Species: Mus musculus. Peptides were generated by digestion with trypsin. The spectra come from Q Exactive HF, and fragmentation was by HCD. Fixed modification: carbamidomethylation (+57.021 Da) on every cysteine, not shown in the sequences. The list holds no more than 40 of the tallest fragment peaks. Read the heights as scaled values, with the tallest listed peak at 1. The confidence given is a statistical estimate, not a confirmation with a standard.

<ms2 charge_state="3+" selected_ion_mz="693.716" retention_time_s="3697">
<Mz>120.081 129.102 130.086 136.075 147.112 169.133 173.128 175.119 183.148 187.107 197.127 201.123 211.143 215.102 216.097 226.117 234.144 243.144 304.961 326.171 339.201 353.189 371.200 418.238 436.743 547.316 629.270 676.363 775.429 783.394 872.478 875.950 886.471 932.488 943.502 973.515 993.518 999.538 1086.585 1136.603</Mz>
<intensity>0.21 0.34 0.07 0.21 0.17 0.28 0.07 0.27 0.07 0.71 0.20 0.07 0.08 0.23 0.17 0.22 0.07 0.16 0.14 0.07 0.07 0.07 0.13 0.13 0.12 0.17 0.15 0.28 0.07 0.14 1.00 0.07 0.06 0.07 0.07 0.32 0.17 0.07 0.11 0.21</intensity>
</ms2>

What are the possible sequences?
NKQPVTDPLLTPVETASIR
Assignment confidence: very strong, 99%
Close rivals: n/a

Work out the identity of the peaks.
y1 175.119, y5 547.316, y6 676.363, y7 775.429, y8 872.478, y8++ 436.743, y9 973.515, b2 243.144, b3 371.200, b7 783.394, b9 993.518, b2-NH3 226.117, b3-H2O 353.189, b6-NH3++ 326.171, internal PV-CO 169.133, internal VT-CO 173.128, internal PL-CO 183.148, internal PV 197.127, internal VT 201.123, internal PL 211.143

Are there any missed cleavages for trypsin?
Missed cleavages: 1; C-terminal to K2.